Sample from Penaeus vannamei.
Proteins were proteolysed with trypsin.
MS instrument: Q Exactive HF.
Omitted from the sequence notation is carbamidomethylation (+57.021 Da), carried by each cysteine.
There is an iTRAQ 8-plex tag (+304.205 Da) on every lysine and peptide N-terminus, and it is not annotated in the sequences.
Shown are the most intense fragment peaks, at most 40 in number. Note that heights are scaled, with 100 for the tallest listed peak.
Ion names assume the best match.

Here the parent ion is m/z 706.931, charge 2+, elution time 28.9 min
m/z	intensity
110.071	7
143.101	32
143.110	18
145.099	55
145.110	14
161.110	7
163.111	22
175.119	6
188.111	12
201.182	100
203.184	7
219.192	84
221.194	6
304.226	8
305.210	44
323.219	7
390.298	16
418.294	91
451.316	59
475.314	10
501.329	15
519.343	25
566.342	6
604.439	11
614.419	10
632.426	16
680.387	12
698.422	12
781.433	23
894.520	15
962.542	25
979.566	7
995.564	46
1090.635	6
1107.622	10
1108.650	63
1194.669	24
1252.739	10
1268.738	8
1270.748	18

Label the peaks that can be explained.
{"418.294": "b1", "451.316": "y1", "995.564": "y6", "305.210": "whole tag", "962.542": "b6", "519.343": "b2", "781.433": "y4", "632.426": "b3", "390.298": "a1", "501.329": "b2-18", "894.520": "y5", "680.387": "y3", "698.422": "prec-17^2", "614.419": "b3-18", "566.342": "y2"}

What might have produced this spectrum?
ITITNDK, 99%

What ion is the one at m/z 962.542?
The peak at m/z 962.542 is b6: the first 6 residues (ITITND), charge 1+.

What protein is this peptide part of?
Heat shock protein 70 (C7M84_012995, A0A423SX77), residues 502 to 508; the same sequence is also encoded elsewhere (other genes: 7).